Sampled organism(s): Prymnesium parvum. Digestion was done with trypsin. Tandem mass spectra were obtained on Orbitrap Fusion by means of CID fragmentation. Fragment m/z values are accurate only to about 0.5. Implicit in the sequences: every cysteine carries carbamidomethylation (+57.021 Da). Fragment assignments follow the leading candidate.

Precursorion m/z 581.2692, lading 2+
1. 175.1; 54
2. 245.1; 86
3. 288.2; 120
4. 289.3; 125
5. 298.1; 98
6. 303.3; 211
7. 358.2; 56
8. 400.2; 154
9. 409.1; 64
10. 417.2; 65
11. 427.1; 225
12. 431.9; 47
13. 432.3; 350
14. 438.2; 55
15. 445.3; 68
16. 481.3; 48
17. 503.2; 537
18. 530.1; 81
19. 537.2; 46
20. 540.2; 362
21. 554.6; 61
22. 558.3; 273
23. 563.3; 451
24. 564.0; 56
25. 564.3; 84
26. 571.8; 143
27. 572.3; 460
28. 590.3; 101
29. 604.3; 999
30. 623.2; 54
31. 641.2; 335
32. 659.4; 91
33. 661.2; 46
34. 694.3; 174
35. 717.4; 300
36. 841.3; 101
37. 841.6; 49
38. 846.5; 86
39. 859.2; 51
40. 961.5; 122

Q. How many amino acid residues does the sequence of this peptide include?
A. Length: 10 residues.

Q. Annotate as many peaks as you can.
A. 175.1 is y1, 288.2 is a3, 298.1 is b3-H2O, 303.3 is y2, 417.2 is a4, 427.1 is b4-H2O, 432.3 is y3, 445.3 is b4, 481.3 is y8++, 503.2 is y4, 540.2 is b5-H2O, 558.3 is b5, 572.3 is prec-H2O++, 604.3 is y5, 641.2 is b6-H2O, 659.4 is b6, 717.4 is y6, 846.5 is y7, 961.5 is y8

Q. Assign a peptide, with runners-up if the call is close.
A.
1) EADELTAEQR [firm]